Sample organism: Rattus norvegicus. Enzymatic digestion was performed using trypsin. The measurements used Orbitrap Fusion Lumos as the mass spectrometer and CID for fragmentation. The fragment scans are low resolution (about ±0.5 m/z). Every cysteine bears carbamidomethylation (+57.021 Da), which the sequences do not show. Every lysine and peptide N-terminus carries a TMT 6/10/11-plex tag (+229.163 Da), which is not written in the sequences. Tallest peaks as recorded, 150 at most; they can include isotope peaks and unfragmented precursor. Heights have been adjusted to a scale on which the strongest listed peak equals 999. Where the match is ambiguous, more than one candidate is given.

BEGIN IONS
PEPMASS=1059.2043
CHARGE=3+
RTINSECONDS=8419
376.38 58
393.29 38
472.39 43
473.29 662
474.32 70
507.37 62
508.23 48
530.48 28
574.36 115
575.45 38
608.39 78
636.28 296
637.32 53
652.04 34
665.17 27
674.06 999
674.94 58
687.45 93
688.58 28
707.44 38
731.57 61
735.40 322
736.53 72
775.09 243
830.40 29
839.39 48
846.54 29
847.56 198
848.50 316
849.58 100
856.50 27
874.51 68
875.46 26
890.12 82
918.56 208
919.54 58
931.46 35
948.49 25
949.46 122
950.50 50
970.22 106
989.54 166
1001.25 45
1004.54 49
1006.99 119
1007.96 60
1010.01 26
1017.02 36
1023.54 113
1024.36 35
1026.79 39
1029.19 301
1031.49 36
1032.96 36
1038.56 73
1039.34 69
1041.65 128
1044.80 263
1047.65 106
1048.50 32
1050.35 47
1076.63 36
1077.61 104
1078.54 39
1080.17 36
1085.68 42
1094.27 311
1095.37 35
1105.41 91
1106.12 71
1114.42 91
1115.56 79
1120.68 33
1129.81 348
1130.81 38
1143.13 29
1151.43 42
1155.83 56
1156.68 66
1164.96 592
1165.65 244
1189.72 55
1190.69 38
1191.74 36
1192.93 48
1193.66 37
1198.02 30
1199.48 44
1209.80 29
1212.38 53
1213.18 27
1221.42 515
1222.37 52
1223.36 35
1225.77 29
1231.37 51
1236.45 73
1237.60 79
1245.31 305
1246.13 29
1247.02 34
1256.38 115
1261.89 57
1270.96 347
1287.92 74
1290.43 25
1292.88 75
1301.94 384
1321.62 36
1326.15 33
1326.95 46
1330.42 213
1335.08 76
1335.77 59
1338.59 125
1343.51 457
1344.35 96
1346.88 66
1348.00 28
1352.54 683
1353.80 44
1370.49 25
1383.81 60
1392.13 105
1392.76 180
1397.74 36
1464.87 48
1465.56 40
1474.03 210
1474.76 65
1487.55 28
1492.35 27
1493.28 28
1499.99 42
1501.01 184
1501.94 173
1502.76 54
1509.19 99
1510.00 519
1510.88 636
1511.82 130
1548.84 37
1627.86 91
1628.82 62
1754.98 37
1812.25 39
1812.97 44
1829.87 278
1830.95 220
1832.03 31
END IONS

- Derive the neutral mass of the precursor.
  3174.591 Da; that is (m/z − 1.00728) times 3.

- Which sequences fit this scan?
  * YNEVLTQCCTESDKAACLTPK [confident]

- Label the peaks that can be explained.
  376.38	y1
393.29	b1
473.29	y2
474.32	y2 13C
507.37	b2
574.36	y3
575.45	y3 13C
608.39	a3
636.28	b3
637.32	b3 13C
674.06	y8 2+
687.45	y4
688.58	y4 13C
735.40	b4
736.53	b4 13C
775.09	y10 2+
847.56	y5
848.50	b5
849.58	b5 13C
890.12	y12 2+
918.56	y6
919.54	y6 13C
949.46	b6
950.50	b6 13C
970.22	y13 2+
989.54	y7
1077.61	b7
1078.54	b7 13C
1094.27	b14 2+
1114.42	y15 2+
1129.81	b15 2+
1164.96	b16 2+ or y16 2+
1221.42	y17 2+
1237.60	b8
1245.31	b17 2+
1270.96	y18 2+
1301.94	b18 2+
1346.88	y8
1348.00	y8 13C
1352.54	b19 2+
1392.13	y20 2+ or b20-NH3 2+
1397.74	b9
1548.84	y10
1627.86	b11
1628.82	b11 13C
1829.87	b13
1830.95	b13 13C